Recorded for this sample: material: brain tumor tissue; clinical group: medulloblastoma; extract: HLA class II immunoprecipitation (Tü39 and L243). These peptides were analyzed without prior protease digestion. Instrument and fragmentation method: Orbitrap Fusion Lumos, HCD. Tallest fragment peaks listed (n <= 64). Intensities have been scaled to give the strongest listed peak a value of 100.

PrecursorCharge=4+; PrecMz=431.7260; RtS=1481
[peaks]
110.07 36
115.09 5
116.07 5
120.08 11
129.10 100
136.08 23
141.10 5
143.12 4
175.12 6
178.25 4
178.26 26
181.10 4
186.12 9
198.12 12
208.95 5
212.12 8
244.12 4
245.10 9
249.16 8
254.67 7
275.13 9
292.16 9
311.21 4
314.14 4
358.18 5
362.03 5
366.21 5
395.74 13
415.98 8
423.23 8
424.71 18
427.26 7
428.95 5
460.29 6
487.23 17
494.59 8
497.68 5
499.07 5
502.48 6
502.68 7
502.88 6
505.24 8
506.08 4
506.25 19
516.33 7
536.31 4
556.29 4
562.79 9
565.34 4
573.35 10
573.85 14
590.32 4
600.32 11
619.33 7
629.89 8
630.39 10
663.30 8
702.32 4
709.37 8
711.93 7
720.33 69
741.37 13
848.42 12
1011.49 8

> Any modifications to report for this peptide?
Yep: oxidation on M5.

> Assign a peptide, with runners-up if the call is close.
GGKPM[Oxidation]IIYKGGTSREGG (99%)

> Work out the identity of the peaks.
Imm-Y at 136.08, b5++ at 244.12, PM[Oxidation]I internal at 358.18, b5-CH4SO at 423.23, y9++ at 424.71, b5 at 487.23, y14+++ at 494.59, y5 at 505.24, y10++ at 506.25, y16+++ at 556.29, y11++ at 562.79, b6 at 600.32, y12++ at 619.33, y7 at 663.30, y8-H2O at 702.32, y14-CH4SO++ at 709.37, y8 at 720.33, y14++ at 741.37, y9 at 848.42, y10 at 1011.49

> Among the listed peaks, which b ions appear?
b5 and b6.